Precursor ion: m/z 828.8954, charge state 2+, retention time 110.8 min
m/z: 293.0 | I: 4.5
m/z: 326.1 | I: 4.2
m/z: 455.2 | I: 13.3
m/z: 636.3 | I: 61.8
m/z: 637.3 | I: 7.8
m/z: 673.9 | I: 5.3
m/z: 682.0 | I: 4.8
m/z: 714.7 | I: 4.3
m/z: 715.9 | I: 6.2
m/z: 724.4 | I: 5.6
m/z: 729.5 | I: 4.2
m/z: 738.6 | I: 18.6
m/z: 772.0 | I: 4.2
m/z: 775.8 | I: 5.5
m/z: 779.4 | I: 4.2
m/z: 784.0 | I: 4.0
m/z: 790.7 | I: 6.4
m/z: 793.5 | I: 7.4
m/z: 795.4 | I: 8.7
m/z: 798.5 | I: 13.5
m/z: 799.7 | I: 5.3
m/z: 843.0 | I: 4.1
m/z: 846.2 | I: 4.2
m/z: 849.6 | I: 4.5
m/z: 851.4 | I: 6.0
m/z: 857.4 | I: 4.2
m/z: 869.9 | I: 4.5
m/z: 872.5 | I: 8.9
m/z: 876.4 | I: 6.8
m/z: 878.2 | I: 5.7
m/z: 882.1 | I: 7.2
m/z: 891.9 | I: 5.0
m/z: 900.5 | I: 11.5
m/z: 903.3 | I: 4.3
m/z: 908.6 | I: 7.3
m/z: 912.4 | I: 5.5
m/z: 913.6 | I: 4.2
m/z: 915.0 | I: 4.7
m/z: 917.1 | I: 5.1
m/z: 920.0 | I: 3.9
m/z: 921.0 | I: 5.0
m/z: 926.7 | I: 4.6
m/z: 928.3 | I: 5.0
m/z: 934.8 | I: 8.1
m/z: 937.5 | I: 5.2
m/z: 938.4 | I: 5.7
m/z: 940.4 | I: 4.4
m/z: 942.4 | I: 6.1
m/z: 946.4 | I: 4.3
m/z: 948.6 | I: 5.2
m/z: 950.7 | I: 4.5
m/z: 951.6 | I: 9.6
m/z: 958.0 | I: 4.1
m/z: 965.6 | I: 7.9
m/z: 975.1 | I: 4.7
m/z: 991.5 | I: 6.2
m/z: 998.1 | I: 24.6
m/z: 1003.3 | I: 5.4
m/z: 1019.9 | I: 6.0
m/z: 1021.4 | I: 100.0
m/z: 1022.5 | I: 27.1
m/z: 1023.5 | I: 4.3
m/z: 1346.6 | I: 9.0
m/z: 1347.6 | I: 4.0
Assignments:
ion	m/z
y5	636.3
b7	851.4
b8 +G	908.6
b9 +I	1021.4
b12 +PDI	1346.6
b3-H2O	326.1
b4-NH3	455.2
b13²⁺ or b6	738.6
y5+i	637.3
b9+i	1022.5
b12+i	1347.6
What it could be:
* DIDQEHLGIPDIEY (0.90)
Mods: none | Molecular formula: C73H109N17O27 | Calculated monoisotopic mass: 1655.7679 Da | Mass error: +5.0 ppm | Explained intensity: 45% | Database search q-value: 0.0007 | Source protein: Proliferating cell nuclear antigen (pcn1, Q03392) | Organism: Schizosaccharomyces pombe | Stretches of unproven order: D1-L7, P10-I12, E13-Y14

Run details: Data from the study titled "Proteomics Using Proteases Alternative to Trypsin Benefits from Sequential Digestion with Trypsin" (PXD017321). Species sampled: Schizosaccharomyces pombe OY26. Recorded for this sample: strain: oy26; material: whole cell lysate; extract: in-gel digest with AspN. The digest was prepared with Asp-N. Instrument: LTQ Orbitrap Elite; fragmentation: CID. Fragment masses are of low resolution, good to about 0.5 m/z.